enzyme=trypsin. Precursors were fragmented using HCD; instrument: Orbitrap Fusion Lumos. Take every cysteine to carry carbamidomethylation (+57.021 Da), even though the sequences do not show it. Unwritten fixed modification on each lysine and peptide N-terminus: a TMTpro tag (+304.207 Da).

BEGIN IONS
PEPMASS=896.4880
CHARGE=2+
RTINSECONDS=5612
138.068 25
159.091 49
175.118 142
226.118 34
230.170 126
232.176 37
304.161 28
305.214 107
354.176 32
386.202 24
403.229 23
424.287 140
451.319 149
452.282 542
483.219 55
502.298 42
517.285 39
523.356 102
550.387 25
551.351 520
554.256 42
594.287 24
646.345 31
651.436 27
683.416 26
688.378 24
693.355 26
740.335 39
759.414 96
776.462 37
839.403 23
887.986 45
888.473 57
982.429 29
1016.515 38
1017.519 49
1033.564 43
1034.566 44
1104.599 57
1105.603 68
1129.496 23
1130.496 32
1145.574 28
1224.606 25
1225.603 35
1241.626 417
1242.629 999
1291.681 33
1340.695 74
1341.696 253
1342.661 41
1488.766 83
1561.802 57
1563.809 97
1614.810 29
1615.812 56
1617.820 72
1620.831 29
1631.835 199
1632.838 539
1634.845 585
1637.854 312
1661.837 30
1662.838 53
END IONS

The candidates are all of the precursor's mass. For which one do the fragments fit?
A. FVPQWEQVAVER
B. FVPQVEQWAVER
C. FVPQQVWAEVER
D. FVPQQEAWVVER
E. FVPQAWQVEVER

Option D. b and y ions matched to peaks: 9 for A, 9 for B, 10 for C, 14 for D and 11 for E.

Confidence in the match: 99%
Annotated peaks: b1 = 452.282; b2 = 551.351; y10 = 1241.626; y1 = 175.118; a1 = 424.287; tag ion = 305.214; a2 = 523.356; y6 = 759.414; y11 = 1340.695; b7+i = 1105.603; b7 = 1104.599; int PQQE = 483.219; imm. W = 159.091; b6+i = 1034.566; b6 = 1033.564; int PQQEA = 554.256; y4 = 502.298; int PQQEAW = 740.335; y8 = 1016.515; b4 = 776.462; y10-NH3+i = 1225.603; int PQQ = 354.176; y2 = 304.161; y10-NH3 = 1224.606; y5 = 688.378; y3-NH3 = 386.202; y3 = 403.229